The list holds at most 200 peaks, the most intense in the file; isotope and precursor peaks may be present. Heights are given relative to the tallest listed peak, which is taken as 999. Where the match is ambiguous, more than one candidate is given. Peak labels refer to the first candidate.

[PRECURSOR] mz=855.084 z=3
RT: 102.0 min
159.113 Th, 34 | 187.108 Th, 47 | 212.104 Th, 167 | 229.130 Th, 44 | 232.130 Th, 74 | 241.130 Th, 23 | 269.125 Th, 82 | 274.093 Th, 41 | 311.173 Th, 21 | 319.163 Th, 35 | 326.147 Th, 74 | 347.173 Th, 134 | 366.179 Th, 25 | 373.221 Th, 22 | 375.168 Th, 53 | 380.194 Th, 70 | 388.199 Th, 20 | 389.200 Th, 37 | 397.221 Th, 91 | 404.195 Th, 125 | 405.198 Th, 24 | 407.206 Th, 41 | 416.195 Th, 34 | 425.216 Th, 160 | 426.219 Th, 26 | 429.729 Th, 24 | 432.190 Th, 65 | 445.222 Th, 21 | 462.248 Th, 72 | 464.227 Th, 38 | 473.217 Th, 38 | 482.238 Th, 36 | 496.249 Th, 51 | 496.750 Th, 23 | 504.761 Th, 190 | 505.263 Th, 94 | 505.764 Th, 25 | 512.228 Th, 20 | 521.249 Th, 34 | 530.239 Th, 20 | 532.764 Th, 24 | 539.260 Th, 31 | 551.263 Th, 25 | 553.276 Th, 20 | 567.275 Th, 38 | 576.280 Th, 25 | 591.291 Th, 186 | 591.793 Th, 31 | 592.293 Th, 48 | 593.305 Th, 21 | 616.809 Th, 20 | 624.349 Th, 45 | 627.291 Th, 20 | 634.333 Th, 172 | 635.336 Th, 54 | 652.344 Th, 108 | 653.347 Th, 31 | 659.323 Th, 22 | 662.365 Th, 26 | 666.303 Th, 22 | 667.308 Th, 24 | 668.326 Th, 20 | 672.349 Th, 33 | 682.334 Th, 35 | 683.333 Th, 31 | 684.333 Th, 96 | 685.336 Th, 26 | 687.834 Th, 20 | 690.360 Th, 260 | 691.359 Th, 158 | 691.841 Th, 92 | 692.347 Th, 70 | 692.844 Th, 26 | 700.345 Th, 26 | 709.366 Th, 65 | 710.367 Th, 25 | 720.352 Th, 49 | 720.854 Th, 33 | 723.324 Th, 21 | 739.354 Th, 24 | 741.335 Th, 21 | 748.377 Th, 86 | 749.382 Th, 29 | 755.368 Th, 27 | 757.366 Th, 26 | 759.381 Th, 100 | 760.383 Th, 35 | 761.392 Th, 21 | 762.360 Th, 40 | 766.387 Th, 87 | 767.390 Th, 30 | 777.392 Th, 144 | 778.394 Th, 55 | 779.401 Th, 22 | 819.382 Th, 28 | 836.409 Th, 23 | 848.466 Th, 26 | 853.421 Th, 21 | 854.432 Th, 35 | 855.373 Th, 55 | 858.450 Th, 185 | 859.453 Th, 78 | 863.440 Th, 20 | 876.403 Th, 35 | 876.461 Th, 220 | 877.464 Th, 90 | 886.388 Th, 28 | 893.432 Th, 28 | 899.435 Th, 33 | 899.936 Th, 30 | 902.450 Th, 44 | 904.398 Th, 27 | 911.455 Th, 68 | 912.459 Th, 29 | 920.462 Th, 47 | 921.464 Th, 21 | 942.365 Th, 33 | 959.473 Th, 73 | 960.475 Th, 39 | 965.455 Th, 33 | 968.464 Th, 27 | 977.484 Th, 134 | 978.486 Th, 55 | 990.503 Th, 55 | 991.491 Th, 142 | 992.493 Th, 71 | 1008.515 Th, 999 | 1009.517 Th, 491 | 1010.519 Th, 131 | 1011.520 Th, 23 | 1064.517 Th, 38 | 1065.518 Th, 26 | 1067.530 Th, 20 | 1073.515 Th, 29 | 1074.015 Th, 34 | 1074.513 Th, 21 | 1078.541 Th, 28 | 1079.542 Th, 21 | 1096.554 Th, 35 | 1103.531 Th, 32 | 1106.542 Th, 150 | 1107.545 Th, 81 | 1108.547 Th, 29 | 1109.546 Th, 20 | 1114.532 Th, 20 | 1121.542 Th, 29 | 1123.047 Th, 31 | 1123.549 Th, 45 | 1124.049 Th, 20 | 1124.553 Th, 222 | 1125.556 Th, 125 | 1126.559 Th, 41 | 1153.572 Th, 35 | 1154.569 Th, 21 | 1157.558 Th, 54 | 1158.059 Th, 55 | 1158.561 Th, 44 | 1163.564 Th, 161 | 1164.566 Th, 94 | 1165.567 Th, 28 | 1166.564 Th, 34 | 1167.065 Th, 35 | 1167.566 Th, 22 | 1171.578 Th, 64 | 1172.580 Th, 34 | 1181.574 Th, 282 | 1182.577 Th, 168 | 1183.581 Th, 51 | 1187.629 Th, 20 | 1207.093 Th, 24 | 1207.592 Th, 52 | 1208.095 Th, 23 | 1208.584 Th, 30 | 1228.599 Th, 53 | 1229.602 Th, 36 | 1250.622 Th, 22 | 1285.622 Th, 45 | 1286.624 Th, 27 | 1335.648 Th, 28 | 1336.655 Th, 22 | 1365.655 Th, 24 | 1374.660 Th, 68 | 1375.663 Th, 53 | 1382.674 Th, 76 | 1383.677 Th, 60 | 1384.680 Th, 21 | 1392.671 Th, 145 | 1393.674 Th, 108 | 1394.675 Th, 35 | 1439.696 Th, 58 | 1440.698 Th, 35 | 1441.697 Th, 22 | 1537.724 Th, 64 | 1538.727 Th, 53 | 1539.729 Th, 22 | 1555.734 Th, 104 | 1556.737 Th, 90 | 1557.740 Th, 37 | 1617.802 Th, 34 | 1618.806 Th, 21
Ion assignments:
  232.130 y(2)
  319.163 y(3)
  684.333 y(6)
  911.455 y(9)
  1008.515 y(10)
  504.761 y(10)++
  1171.578 y(11)
  1228.599 y(12)
  1285.622 y(13)
  1382.674 y(14)
  691.841 y(14)++
  1439.696 y(15)
  720.352 y(15)++
  899.435 y(19)++
  212.104 b(3)
  269.125 b(4)
  326.147 b(5)
  425.216 b(6)
  482.238 b(7)
  539.260 b(8)
  652.344 b(9)
  709.366 b(10)
  766.387 b(11)
  863.440 b(12)
  920.462 b(13)
  977.484 b(14)
  1124.553 b(15)
  1181.574 b(16)
  1335.648 b(18)
  1392.671 b(19)
  1555.734 b(20)
  1073.515 b(26)++
  1123.047 b(27)++
  1166.564 b(28)++
  667.308 y(6)-NH3
  990.503 y(10)-H2O
  991.491 y(10)-NH3
  496.249 y(10)-NH3++
  1153.572 y(11)-H2O
  1365.655 y(14)-NH3
  407.206 b(6)-H2O
  464.227 b(7)-H2O
  521.249 b(8)-H2O
  634.333 b(9)-H2O
  748.377 b(11)-H2O
  902.450 b(13)-H2O
  959.473 b(14)-H2O
  1106.542 b(15)-H2O
  1163.564 b(16)-H2O
  1374.660 b(19)-H2O
  1537.724 b(20)-H2O
  1064.517 b(26)-H2O++
  1157.558 b(28)-H2O++
  1207.093 b(29)-H2O++
  241.130 a(4)
  397.221 a(6)
  624.349 a(9)
  1096.554 a(15)
  159.113 int(VS-CO)
  187.108 int(VS)
  311.173 int(PGGV)
  366.179 int(HEV)
  375.168 int(PGGY)
  380.194 int(IHE)
  416.195 int(PGGFG)
  462.248 int(PGGIH)
  591.291 int(PGGIHE)
  426.219 b(6) iso1
  496.750 y(10)-NH3++ iso1
  505.263 y(10)++ iso1
  505.764 y(10)++ iso2
  592.293 int(PGGIHE) iso1
  635.336 b(9)-H2O iso1
  653.347 b(9) iso1
  685.336 y(6) iso1
  692.347 y(14)++ iso1
  692.844 y(14)++ iso2
  710.367 b(10) iso1
  720.854 y(15)++ iso1
  749.382 b(11)-H2O iso1
  767.390 b(11) iso1
  899.936 y(19)++ iso1
  912.459 y(9) iso1
  921.464 b(13) iso1
  960.475 b(14)-H2O iso1
  978.486 b(14) iso1
  992.493 y(10)-NH3 iso1
  1009.517 y(10) iso1
  1010.519 y(10) iso2
  1011.520 y(10) iso3
  1074.015 b(26)++ iso1
  1074.513 b(26)++ iso2
  1107.545 b(15)-H2O iso1
  1108.547 b(15)-H2O iso2
  1109.546 b(15)-H2O iso3
  1123.549 b(27)++ iso1
  1124.049 b(27)++ iso2
  1125.556 b(15) iso1
  1126.559 b(15) iso2
  1154.569 y(11)-H2O iso1
  1158.059 b(28)-H2O++ iso1
  1158.561 b(28)-H2O++ iso2
  1164.566 b(16)-H2O iso1
  1165.567 b(16)-H2O iso2
  1167.065 b(28)++ iso1
  1167.566 b(28)++ iso2
  1172.580 y(11) iso1
  1182.577 b(16) iso1
  1183.581 b(16) iso2
  1207.592 b(29)-H2O++ iso1
  1208.095 b(29)-H2O++ iso2
  1229.602 y(12) iso1
  1286.624 y(13) iso1
  1336.655 b(18) iso1
  1375.663 b(19)-H2O iso1
  1383.677 y(14) iso1
  1384.680 y(14) iso2
  1393.674 b(19) iso1
  1394.675 b(19) iso2
  1440.698 y(15) iso1
  1441.697 y(15) iso2
  1538.727 b(20)-H2O iso1
  1539.729 b(20)-H2O iso2
  1556.737 b(20) iso1
  1557.740 b(20) iso2
Call: GGPGGVGGLGGPGGFGPGGYPGGIHEVSVN [near certain, 99%]
Mods: none
Chemical formula: C113H167N33O36
Bond coverage: 23 of 29
Species: Homo sapiens
Termini: one end was not made by the enzyme
Order not fixed by the main ion series: G1-P3, G22-I24, H25-E26, V29-N30

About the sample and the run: Derived from Homo sapiens. Experimental condition: method: Orbitrap Fusion Lumos, chymotrypsin digest, EThcD. The digestion used chymotrypsin. Fragmentation type: HCD.